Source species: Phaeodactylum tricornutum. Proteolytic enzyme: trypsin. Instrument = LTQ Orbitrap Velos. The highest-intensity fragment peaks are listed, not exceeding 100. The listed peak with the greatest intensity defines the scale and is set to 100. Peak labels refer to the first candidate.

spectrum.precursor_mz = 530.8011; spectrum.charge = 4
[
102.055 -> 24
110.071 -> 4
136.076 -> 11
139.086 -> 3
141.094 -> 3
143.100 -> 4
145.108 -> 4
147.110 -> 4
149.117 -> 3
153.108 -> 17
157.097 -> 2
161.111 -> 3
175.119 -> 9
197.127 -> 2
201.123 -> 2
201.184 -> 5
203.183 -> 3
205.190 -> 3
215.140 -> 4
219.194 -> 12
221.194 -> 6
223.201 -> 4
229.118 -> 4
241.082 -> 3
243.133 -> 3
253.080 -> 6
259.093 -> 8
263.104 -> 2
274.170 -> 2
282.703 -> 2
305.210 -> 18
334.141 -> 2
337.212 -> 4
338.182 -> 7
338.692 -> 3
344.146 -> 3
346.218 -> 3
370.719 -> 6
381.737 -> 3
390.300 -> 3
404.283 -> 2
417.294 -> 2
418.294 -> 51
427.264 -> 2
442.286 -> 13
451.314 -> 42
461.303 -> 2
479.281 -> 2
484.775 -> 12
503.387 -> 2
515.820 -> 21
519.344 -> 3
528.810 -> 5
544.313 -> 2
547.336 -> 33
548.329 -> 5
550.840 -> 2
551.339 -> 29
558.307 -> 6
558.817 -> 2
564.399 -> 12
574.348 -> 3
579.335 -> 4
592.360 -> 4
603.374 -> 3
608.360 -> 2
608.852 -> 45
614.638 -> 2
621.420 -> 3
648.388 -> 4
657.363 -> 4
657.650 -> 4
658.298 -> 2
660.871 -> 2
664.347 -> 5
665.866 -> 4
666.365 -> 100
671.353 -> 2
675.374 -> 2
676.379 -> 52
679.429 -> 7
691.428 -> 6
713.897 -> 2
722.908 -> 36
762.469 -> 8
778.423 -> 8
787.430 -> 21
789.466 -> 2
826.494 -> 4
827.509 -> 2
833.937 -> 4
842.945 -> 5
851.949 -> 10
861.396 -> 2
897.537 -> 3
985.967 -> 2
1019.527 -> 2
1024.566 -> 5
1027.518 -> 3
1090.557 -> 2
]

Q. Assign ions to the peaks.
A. 102.055 is imm(E) | 136.076 is imm(Y) | 175.119 is y1+ | 201.123 is int LD-CO | 215.140 is int EL-CO | 229.118 is int LD | 241.082 is int EE-H2O | 243.133 is int EL | 259.093 is int EE | 305.210 is cleaved tag | 334.141 is int DAF | 338.182 is y2+ | 344.146 is int LDD | 390.300 is a1+ | 418.294 is b1+ | 442.286 is y4++ | 515.820 is y5++ | 519.344 is a2+ | 547.336 is b2+ | 551.339 is y6++ | 608.852 is y7++ | 648.388 is a3+ | 657.363 is y8-H2O++ | 666.365 is y8++ | 676.379 is b3+ | 713.897 is y9-H2O++ | 722.908 is y9++ | 778.423 is y10-H2O++ | 787.430 is y10++ | 789.466 is b4+ | 842.945 is y11-H2O++ | 851.949 is y11++ | 1019.527 is b6+ | 1090.557 is b7+

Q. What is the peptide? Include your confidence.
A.
- (itraq8)-LEELDDAFK(itraq8)LYR: near certain

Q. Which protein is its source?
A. Succinate dehydrogenase [ubiquinone] iron-sulfur subunit, mitochondrial (SDH2, B7GA40), residues 231 to 242.

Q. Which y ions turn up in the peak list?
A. y1, y2, y4, y5, y6, y7, y8, y9, y10 and y11.

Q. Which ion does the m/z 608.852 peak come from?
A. Peak m/z 608.852 -> y7++: the last 7 residues (DAFKLYR), charge 2+.

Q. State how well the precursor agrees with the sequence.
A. The theoretical m/z is 530.8016, which gives an error of -1.0 ppm.